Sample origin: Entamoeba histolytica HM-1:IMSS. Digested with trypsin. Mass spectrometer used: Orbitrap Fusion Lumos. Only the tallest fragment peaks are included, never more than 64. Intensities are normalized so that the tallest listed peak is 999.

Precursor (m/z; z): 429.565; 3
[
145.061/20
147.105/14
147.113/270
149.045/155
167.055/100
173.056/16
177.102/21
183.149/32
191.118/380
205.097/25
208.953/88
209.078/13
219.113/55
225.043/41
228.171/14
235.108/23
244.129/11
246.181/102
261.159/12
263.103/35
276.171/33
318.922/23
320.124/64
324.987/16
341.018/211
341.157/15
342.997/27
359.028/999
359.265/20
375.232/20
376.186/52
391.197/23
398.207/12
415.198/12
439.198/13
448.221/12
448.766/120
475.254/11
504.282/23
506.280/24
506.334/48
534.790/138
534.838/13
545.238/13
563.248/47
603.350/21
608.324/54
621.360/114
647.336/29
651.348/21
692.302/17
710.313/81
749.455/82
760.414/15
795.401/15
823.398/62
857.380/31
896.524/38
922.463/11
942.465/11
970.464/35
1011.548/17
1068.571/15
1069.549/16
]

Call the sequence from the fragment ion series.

A neutral mass of 1285.673 Da follows from the precursor at m/z 429.565 with charge 3+.

Reading the y ions from the C-terminus, with water plus a proton (19.018) as the start:
y1 147.113: +128.095 = K
y2 246.181: +99.068 = V
y3 359.265: +113.084 = L/I
y4 506.334: +147.069 = F
y5 621.360: +115.026 = D
y6 749.455: +128.095 = K
y7 896.524: +147.069 = F
y8 1011.548: +115.024 = D
y9 1068.571: +57.023 = G
MH+ minus the last y ion: 218.11 = a gap that could be A + F

So far the sequence reads <gap 218.11>GDFKDFLVK, with masses in place of the unread parts. Mass does not tell L from I, so L stands for either.

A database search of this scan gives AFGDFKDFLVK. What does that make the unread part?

AF accounts for the 218.11 gap (calc. 218.106).
Peptide mass: 1285.671 Da (calculated).

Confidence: 99%
Explained peaks: 191.118: a2 | 147.113: y1 | 534.790: y9²⁺ | 448.766: y7²⁺ | 621.360: y5 | 246.181: y2 | 749.455: y6 | 320.124: internal-FGD | 219.113: b2 | 608.324: y10²⁺ | 376.186: internal-DFL | 506.334: y4 | 896.524: y7 | 506.280: y8²⁺ | 504.282: internal-KDFL | 391.197: internal-DFK | 603.350: y5-H2O | 375.232: y6²⁺ | 359.265: y3 | 1011.548: y8 | 1068.571: y9 | 228.171: y2-H2O | 448.221: internal-GDFK | 475.254: internal-DFLV